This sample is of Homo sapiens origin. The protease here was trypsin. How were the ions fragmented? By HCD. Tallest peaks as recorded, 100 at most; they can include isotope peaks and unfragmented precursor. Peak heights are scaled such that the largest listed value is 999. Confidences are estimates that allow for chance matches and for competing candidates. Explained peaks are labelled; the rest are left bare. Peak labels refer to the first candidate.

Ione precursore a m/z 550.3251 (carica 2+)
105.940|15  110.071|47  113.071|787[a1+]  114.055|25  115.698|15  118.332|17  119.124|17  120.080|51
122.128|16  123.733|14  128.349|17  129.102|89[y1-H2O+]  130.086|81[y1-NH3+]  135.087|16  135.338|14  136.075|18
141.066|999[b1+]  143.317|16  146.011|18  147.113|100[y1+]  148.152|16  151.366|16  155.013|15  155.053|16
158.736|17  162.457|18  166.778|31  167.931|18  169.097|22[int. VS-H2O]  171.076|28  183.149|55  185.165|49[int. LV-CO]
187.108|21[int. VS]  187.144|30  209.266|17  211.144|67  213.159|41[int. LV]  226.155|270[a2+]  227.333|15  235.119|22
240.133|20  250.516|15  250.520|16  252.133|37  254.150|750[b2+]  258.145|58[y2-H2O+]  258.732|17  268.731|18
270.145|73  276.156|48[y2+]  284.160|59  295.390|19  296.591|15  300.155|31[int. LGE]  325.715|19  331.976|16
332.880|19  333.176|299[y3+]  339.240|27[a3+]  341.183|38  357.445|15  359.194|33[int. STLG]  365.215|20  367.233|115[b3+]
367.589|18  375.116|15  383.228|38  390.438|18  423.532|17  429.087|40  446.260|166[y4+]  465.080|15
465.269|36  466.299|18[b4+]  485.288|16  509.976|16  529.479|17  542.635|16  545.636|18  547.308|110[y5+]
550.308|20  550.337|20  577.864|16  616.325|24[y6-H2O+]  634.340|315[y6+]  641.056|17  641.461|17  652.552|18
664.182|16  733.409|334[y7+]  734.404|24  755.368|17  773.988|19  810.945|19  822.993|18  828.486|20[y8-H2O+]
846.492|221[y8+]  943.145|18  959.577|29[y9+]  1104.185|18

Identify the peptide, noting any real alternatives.
[+43.0058]-PLLVSTLGEK, 99%

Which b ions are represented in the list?
b1, b2, b3 and b4.

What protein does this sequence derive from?
Methyl-CpG-binding protein 2 (MECP2, P51608), residues 322 to 331.

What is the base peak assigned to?
m/z 141.066 = b1+; the first residue (P), charge 1+.

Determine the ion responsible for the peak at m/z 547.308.
What appears at m/z 547.308 is y5+, namely the last 5 residues (TLGEK), charge 1+.